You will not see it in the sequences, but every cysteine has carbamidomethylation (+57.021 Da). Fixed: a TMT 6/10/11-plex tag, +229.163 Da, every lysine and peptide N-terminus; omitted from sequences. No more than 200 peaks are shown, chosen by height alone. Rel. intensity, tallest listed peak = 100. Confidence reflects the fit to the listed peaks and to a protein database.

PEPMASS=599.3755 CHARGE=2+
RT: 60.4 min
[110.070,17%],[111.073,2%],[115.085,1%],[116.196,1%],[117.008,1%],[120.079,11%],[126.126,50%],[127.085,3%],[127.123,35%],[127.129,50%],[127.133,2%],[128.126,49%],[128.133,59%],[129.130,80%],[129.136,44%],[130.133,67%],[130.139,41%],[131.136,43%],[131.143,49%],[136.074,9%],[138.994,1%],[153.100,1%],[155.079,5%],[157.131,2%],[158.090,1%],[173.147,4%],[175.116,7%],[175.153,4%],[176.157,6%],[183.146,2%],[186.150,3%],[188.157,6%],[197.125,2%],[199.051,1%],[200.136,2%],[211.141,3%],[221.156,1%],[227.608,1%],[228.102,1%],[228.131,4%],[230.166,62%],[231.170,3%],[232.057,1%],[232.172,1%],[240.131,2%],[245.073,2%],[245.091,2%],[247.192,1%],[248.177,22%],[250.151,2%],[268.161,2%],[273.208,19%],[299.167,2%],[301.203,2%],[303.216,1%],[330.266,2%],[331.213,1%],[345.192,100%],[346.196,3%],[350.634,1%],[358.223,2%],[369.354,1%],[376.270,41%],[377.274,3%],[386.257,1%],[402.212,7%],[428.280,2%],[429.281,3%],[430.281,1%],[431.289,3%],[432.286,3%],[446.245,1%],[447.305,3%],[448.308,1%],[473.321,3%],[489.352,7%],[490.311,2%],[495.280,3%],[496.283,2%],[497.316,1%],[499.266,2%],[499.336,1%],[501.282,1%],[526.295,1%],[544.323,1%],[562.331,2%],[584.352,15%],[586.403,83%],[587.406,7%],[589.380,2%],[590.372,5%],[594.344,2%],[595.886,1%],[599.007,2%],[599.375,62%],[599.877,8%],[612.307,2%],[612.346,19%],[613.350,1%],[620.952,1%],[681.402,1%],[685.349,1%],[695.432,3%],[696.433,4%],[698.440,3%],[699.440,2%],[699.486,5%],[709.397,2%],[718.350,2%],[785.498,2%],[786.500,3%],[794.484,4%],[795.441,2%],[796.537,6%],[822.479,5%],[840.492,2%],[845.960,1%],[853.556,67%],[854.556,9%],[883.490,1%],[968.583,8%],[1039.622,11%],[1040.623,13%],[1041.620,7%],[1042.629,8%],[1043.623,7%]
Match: DGPLLPK - fair; else DGLPLPK - speculative
Identified fragments (first sequence):
mz,ion
376.270,y1
473.321,y2
586.403,y3
699.486,y4
796.537,y5
853.556,y6
345.192,b1
402.212,b2
499.266,b3
612.346,b4
822.479,b6
584.352,a4
794.484,a6
590.372,precursor-H2O++
599.375,precursor++
127.085,GP-CO internal
155.079,GP internal
183.146,PL-CO internal
211.141,PL internal
268.161,GPL internal
230.166,tag ion
126.126,tag reporter
127.123,tag reporter
127.129,tag reporter
127.133,tag reporter
128.126,tag reporter
128.133,tag reporter
129.130,tag reporter
129.136,tag reporter
130.133,tag reporter
130.139,tag reporter
131.136,tag reporter
131.143,tag reporter
231.170,tag ion isotope
232.172,tag ion 2nd isotope
346.196,b1 isotope
377.274,y1 isotope
587.406,y3 isotope
599.877,precursor++ isotope
613.350,b4 isotope
854.556,y6 isotope

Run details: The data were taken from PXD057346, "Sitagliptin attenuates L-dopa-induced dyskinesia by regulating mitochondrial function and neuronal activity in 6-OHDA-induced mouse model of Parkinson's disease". The sample was taken from Mus musculus. The sample: run type: fraction series; material: striatum; mixed conditions: vehicle + L-dopa and sitagliptin + L-dopa; fraction: fraction 01. Digestion enzyme: trypsin. Spectra from Orbitrap Exploris 240, fragmentation method HCD.